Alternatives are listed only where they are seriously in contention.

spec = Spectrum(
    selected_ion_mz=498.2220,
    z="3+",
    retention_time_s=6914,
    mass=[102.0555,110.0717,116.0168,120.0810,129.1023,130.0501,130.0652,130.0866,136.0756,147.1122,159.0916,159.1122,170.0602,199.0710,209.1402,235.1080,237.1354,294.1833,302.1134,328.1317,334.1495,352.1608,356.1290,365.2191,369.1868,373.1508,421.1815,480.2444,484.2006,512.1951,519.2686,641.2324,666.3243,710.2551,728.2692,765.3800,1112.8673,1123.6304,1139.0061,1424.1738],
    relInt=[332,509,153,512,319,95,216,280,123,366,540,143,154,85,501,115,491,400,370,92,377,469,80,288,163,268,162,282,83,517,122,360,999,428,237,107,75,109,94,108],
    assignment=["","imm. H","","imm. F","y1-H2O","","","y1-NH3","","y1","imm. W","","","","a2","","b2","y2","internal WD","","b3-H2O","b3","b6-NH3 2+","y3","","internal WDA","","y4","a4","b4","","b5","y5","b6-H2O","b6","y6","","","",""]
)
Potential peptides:
1. HVDC[+57.0215]Q[+0.9840]SVWDAFK - 0.99
Mods: carbamidomethylation on C4 and deamidation on Q5; Molecular formula: C66H93N17O21S; Monoisotopic mass: 1491.6453 Da; Cleavages seen: 10 of 11; Protein: ADP-ribosyl cyclase/cyclic ADP-ribose hydrolase 1 (CD38, P28907); Location: 79-90; Order not fixed by the main ion series: H1-V2

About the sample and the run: Material from Homo sapiens was analysed. Recorded for this sample: material: FFPE prostate tissue; extract: whole cell protein extract; method: super-SILAC spike-in, SAX fractionation, Q Exactive. enzyme=trypsin. The method of fragmentation was HCD.